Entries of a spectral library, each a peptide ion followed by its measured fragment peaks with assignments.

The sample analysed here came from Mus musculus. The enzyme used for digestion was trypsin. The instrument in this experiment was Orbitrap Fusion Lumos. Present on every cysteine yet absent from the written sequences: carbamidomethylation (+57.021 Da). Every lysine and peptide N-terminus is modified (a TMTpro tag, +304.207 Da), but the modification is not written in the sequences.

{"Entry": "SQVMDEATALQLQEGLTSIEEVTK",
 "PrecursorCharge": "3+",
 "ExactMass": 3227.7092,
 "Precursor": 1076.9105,
 "mzs": [110.071,120.081,136.076,173.092,197.128,212.103,230.170,242.150,245.077,247.075,258.108,266.112,305.214,315.129,376.117,388.288,392.247,399.150,418.298,451.320,475.320,497.745,520.305,526.335,533.264,548.373,552.368,576.368,591.379,604.363,619.374,651.436,713.425,739.410,741.421,750.414,780.478,827.467,855.464,865.440,891.510,909.521,940.553,968.548,994.483,1022.605,1065.520,1066.550,1083.575,1109.636,1130.546,1148.558,1154.649,1166.568,1182.644,1191.599,1210.684,1215.701,1219.594,1237.604,1350.688,1380.788,1478.745,1591.830],
 "intensities": [32,9,7,6,6,10,19,18,14,8,9,6,21,8,7,8,9,8,14,50,10,26,32,8,12,10,58,10,7,68,72,24,15,11,59,62,18,9,75,73,7,28,10,15,40,10,39,15,100,14,7,74,8,42,19,8,13,8,68,28,28,7,12,9],
 "ion": ["","","","int(AT)","","","","int(LQ)","int(DE)","int(MD)","int(QE)","","intact tag","int(QEG)","int(MDE)","","b1","","","y1","","","b2","","","","y2","","a3","","b3","y3","","","","b4","y4","","","b5","y5-H2O","y5","","","b6","y6","b7","","","y7","","b8-H2O","","b8","y19(2+)","","y8","","b9-H2O","b9","b10","y10","b11","b12"]}
Match confidence: firm